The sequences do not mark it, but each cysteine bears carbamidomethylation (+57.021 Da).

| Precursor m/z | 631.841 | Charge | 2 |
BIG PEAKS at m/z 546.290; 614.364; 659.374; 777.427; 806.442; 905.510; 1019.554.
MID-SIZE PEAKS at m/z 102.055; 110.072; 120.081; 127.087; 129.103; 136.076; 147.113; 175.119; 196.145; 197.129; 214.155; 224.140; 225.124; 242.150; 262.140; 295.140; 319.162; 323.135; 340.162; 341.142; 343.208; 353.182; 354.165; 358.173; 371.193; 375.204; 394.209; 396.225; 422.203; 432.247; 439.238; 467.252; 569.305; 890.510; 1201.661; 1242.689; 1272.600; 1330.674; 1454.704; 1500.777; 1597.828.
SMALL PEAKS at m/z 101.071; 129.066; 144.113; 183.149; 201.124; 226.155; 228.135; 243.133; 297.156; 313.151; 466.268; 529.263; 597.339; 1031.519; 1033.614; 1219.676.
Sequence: EGK[Carbamyl]VFLNIGDK
Chance of being right: 90%
Theoretical neutral mass: 1261.6667 Da; Intensity explained: 40%; Observed mass: 1261.667 Da; Order not fixed by the main ion series: E1-K3
What each peak is: 102.06: a(1) | 120.08: imm. F | 129.10: y(1)-H2O | 147.11: y(1) | 262.14: y(2) | 319.16: y(3) | 340.16: b(3)-H2O | 341.14: b(3)-NH3 | 358.17: b(3) | 375.20: internal FLN | 432.25: y(4) | 529.26: y(5)-NH3 | 546.29: y(5) | 659.37: y(6) | 806.44: y(7) | 905.51: y(8)

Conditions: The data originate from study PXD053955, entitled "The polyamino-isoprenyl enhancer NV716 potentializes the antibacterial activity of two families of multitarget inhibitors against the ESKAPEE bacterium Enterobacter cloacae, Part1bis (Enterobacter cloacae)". Source organism: Enterobacter cloacae. Sample conditions: strain: ATCC 23355; material: cell lysate; extract: streptavidin enrichment of click-labelled proteins. Proteins were proteolysed with trypsin. Note that the instrument was Q Exactive Plus. Fragment peaks have been charge-reduced to 1+ wherever their charge could be determined.